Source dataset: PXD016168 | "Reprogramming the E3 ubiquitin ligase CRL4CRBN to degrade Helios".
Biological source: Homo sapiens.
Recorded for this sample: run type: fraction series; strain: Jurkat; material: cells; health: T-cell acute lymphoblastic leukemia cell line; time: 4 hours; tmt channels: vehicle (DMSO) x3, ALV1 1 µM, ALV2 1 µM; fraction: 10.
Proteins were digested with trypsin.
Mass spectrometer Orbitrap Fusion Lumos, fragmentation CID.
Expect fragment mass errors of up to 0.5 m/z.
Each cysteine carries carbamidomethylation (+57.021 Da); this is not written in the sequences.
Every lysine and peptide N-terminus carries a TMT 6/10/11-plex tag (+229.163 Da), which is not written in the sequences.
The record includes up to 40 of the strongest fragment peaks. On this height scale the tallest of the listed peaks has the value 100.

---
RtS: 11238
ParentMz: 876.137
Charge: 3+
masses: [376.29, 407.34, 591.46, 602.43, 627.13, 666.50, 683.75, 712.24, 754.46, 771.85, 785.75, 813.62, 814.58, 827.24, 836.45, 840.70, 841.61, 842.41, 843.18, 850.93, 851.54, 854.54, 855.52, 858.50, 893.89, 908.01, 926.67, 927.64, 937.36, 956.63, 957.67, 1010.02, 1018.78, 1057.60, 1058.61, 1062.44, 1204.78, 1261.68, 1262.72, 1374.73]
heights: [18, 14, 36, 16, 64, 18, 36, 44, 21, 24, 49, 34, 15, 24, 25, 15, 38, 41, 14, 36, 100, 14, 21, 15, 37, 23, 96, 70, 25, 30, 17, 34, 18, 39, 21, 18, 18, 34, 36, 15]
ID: VISHFLPNDLGFTDSYSQK
Conf.: secure
Next best: none
Modifications: only the fixed ones | Calculated monoisotopic mass: 2625.3844 Da | Explained intensity: 72% | From protein: DDB1- and CUL4-associated factor 11 (DCAF11, Q8TEB1) | Organism: Homo sapiens | Observed mass: 2625.389 Da | Order not shown by the fragments: V1-H4, P7-D9
Peak labels: y(1) (376.29), b(5)^2 (407.34), y(3) (591.46), b(9)^2 (627.13), b(4) (666.50), b(10)^2 (683.75), b(11)^2 (712.24), y(4) (754.46), b(12)^2 (785.75), b(5) (813.62), b(5)+i (814.58), b(13)-H2O^2 (827.24), b(13)^2 (836.45), y(5) (841.61), y(13)^2 (850.93), b(14)^2 (893.89), b(6) (926.67), b(6)+i (927.64), b(15)^2 (937.36), y(6) (956.63), y(6)+i (957.67), b(16)^2 (1018.78), y(7) (1057.60), y(7)+i (1058.61), b(17)^2 (1062.44), y(8) (1204.78), y(9) (1261.68), y(10) (1374.73)